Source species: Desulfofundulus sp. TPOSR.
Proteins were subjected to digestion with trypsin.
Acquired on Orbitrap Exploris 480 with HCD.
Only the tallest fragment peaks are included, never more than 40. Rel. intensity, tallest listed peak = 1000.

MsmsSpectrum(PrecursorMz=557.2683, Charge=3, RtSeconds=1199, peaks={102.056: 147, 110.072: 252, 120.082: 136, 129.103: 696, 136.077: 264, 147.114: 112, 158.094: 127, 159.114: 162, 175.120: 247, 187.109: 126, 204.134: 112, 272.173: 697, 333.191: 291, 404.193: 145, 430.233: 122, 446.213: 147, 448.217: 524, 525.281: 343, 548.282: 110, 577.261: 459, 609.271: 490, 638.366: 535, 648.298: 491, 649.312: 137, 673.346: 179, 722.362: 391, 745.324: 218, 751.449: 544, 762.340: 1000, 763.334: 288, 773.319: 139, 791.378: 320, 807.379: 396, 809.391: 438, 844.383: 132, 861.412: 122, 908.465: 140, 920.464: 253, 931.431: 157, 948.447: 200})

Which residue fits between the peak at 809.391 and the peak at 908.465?
With a residue mass of 99.068, valine (V) matches the gap of 99.074.

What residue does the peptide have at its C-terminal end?
Arginine (R)

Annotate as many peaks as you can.
immonium E 102.056
immonium Y 136.077
y_1-NH3 158.094
internal SV-CO 159.114
y_1 175.120
internal SV 187.109
y_3 333.191
b_4 446.213
y_4 448.217
y_5 577.261
b_5 609.271
y_6 648.298
b_6 722.362
y_7-NH3 745.324
y_7 762.340
b_7-H2O 791.378
b_7 809.391
y_8-NH3 844.383
y_8 861.412
b_8 908.465
y_9-NH3 931.431
y_9 948.447

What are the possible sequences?
KEGMYISVNAEDASR
ID confidence: 0.99